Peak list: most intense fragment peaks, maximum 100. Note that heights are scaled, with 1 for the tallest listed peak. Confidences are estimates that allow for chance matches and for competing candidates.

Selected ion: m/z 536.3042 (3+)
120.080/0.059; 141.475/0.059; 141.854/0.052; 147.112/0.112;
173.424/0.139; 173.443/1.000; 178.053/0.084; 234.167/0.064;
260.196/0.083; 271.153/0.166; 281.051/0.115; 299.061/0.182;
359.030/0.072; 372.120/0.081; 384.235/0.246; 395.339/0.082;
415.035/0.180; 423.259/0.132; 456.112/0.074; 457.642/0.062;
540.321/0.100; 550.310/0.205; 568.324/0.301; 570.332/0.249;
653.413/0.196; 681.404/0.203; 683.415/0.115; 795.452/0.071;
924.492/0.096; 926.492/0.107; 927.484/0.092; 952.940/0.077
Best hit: NRIPSLNELFYLK
Conf.: very strong
Modified residues: none
Elemental formula: C75H119N19O20
Calculated mass: 1605.8879 Da
Error: +1.8 ppm
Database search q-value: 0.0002
Protein's organism: Mus musculus
Order not fixed by the main ion series: N1-R2, P4-S5
Peak assignments: 147.112 (y(1)) | 260.196 (y(2)) | 423.259 (y(3)) | 570.332 (y(4)) | 683.415 (y(5)) | 926.492 (y(7)) | 271.153 (b(2)) | 384.235 (b(3)) | 568.324 (b(5)) | 681.404 (b(6)) | 795.452 (b(7)) | 924.492 (b(8)) | 550.310 (b(5)-18) | 653.413 (a(6)) | 120.080 (immonium F)

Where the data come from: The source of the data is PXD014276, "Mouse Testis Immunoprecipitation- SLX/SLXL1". The origin of the sample is Mus musculus. Recorded for this sample: material: testis lysate; treatment: SLX/SLXL1 antibody immunoprecipitation. Proteins were digested with trypsin. The experiment used HCD for fragmentation.